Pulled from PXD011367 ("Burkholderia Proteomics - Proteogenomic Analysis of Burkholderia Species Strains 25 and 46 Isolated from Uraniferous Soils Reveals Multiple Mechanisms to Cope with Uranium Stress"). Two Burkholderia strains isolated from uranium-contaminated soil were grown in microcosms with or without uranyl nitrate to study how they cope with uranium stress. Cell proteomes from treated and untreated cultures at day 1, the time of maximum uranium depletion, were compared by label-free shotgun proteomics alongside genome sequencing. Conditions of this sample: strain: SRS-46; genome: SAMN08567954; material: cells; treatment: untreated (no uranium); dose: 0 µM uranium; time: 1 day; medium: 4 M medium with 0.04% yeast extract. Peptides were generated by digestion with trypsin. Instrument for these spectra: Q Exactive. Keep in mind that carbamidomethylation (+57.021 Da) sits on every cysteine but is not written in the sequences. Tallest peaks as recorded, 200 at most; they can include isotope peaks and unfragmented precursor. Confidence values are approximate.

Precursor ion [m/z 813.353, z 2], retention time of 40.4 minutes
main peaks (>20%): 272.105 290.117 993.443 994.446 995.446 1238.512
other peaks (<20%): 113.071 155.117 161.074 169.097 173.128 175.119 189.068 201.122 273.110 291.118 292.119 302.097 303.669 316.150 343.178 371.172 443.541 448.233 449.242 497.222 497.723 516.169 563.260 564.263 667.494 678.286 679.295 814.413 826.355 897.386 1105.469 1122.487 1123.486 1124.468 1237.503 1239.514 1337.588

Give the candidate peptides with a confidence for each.
GMTVDEPAFDDAMAR
Probability correct: 99%

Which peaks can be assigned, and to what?
a2+ 161.074
int. PA 169.097
int. TV-CO 173.128
y1+ 175.119
b2+ 189.068
int. TV 201.122
b3-H2O+ 272.105
b3-H2O+ isotope 273.110
b3+ 290.117
b3+ isotope 291.118
int. DDA 302.097
int. TVD 316.150
b4-H2O+ 371.172
y4+ 448.233
y9++ 497.222
y9++ isotope 497.723
y5+ 563.260
y5+ isotope 564.263
y6+ 678.286
y6+ isotope 679.295
y9+ 993.443
y10-NH3+ 1105.469
y10+ 1122.487
y11+ 1237.503